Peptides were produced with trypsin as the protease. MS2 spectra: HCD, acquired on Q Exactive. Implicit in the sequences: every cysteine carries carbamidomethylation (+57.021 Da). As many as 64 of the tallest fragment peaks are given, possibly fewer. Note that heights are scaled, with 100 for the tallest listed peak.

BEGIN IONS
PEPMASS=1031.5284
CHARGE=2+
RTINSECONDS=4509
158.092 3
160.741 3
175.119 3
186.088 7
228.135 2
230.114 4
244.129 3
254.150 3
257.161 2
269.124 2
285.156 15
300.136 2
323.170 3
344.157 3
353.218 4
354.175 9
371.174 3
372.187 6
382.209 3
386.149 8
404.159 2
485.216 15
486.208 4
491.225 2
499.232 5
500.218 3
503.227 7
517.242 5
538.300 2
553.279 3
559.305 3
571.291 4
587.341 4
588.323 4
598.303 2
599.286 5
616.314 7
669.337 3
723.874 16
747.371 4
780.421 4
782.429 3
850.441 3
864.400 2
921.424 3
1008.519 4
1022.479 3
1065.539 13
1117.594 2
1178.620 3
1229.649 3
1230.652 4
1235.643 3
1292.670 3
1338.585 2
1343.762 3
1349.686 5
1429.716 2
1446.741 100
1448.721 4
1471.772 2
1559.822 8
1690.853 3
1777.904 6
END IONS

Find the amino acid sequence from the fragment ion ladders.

Given a precursor m/z of 1031.5284 and a charge of 2+, the neutral mass equals 2061.042 Da.

y series (read from the C-terminus; start 19.018, water plus a proton):
y1 175.119: +156.101 = R
y(n) 538.300: +363.181 = residues not identified by this step
y(n) 669.337: +131.037 = M
y(n) 782.429: +113.092 = L/I
y(n) 1008.519: +226.090 = maybe E + P; order not shown
y(n) 1065.539: +57.020 = G
y(n) 1178.620: +113.081 = L/I
y(n) 1235.643: +57.023 = G
y(n) 1292.670: +57.027 = G
y(n) 1349.686: +57.016 = G
y(n) 1446.741: +97.055 = P
y(n) 1559.822: +113.081 = L/I
y(n) 1690.853: +131.031 = M
y(n) 1777.904: +87.051 = S
Whole peptide (MH+) minus the last y ion: 284.15 = maybe F + H, or Q + R; order not shown

Here is the b series, read from the N-terminus and starting from a proton (1.007):
b2 186.088: +185.081 = maybe A + N, or G + Q; order not shown
b3 285.156: +99.068 = V
b4 372.187: +87.031 = S
b5 503.227: +131.040 = M
b6 616.314: +113.087 = L/I

Putting the steps together: (185.081 Da)VSMLPGGGLG(226.090 Da)LM(363.181 Da)R. This is not a full sequence. Leu and Ile weigh the same, so both are written L.

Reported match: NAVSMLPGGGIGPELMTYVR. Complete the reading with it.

NA accounts for the 185.081 gap (calc. 185.080).
PE accounts for the 226.090 gap (calc. 226.095).
TYV accounts for the 363.181 gap (calc. 363.179).
Peptide mass: 2061.039 Da (calculated).

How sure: 99%
Peak identities: a2 = 158.092, y1 = 175.119, b2 = 186.088, internal-GGI = 228.135, a3 = 257.161, internal-PGGG = 269.124, b3 = 285.156, b4-H2O = 354.175, b4 = 372.187, internal-PGGGI = 382.209, b5-H2O = 485.216, b5-NH3 = 486.208, b5 = 503.227, y4 = 538.300, b6-H2O = 598.303, b6-NH3 = 599.286, b6 = 616.314, y5 = 669.337, y14(2+) = 723.874, y15(2+) = 780.421, y6 = 782.429, y8 = 1008.519, y9 = 1065.539, y10 = 1178.620, y11 = 1235.643, y12 = 1292.670, y13 = 1349.686, y14-NH3 = 1429.716, y14 = 1446.741, y15 = 1559.822, y16 = 1690.853, y17 = 1777.904